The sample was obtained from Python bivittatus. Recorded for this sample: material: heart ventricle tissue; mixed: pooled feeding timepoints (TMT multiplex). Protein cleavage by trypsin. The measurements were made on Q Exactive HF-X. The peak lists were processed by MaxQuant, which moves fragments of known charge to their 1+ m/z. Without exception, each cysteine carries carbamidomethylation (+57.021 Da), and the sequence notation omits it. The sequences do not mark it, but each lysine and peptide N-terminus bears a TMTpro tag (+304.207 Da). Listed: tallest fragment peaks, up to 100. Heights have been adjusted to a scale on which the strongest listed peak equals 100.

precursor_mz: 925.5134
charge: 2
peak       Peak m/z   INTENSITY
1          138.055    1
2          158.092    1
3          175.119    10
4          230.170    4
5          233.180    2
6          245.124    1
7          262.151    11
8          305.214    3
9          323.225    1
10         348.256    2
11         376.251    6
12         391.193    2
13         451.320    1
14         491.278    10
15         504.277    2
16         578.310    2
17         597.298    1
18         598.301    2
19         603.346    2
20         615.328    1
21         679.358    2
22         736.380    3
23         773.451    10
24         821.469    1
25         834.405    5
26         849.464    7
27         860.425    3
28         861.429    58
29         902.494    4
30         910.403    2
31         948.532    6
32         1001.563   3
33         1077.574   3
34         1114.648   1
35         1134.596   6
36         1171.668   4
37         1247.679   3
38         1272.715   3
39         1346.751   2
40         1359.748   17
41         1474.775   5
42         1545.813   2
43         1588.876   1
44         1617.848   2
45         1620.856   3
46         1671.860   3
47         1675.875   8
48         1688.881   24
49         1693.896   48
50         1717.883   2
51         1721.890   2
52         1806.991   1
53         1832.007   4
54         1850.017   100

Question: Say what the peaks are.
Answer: y1-NH3 = 158.092 | y1 = 175.119 | y2-NH3 = 245.124 | y2 = 262.151 | tag ion = 305.214 | a1 = 348.256 | b1 = 376.251 | y3 = 391.193 | b2 = 491.278 | y4 = 504.277 | b3 = 578.310 | y5 = 603.346 | b4 = 679.358 | b5 = 736.380 | y7 = 773.451 | a6 = 821.469 | b6 = 849.464 | y8 = 902.494 | b7 = 948.532 | y9 = 1001.563 | b8 = 1077.574 | y10 = 1114.648 | b9 = 1134.596 | y11 = 1171.668 | b10 = 1247.679 | y12 = 1272.715 | b11 = 1346.751 | y13 = 1359.748 | y14 = 1474.775 | b13 = 1588.876 | precursor = 1850.017

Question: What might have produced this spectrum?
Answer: ADSTGLVEGIVIESR [very high]

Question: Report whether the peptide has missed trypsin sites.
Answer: The peptide contains none.